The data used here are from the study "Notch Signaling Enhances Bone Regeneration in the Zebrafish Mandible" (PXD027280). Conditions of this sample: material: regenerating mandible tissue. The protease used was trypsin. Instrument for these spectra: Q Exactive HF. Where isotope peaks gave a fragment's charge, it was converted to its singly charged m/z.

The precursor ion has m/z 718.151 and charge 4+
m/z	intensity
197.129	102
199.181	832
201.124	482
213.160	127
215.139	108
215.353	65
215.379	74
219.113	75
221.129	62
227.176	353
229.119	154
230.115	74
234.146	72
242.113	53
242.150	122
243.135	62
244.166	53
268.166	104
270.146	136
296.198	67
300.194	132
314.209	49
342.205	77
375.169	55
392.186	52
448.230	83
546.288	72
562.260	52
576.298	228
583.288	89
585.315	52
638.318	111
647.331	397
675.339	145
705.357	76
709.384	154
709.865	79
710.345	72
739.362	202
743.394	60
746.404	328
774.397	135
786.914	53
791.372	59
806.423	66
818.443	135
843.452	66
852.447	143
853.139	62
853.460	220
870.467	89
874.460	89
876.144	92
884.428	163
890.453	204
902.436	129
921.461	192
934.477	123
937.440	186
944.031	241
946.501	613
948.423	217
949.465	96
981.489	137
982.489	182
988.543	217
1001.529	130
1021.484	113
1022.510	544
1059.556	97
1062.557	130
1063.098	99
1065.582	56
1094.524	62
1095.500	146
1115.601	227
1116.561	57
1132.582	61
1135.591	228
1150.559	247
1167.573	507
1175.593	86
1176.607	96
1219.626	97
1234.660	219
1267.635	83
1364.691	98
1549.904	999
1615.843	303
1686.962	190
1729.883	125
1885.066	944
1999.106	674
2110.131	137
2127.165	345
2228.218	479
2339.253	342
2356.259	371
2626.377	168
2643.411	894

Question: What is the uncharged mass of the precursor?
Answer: 2868.575 Da, i.e. (m/z − 1.00728) × 4.

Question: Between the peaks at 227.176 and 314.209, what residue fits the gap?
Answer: Peak-to-peak difference 87.033; matches serine (S), residue mass 87.032.

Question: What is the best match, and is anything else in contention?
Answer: {"LLSSLQTQNPTHPRPVLIQVAQLC[+57.0215]R": "very high"}

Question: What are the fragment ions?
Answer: 197.129 (int PV), 199.181 (a2), 201.124 (int LS), 213.160 (int VL), 227.176 (b2), 230.115 (int QT), 242.150 (int LQ), 296.198 (b3-H2O), 314.209 (b3), 448.230 (y3), 576.298 (y4), 647.331 (y5), 709.384 (b13 2+), 746.404 (y6), 874.460 (y7), 1549.904 (y13), 1686.962 (y14), 1885.066 (y16), 1999.106 (y17), 2110.131 (y18-NH3), 2127.165 (y18), 2228.218 (y19), 2339.253 (y20-NH3), 2356.259 (y20), 2626.377 (y23-NH3), 2643.411 (y23)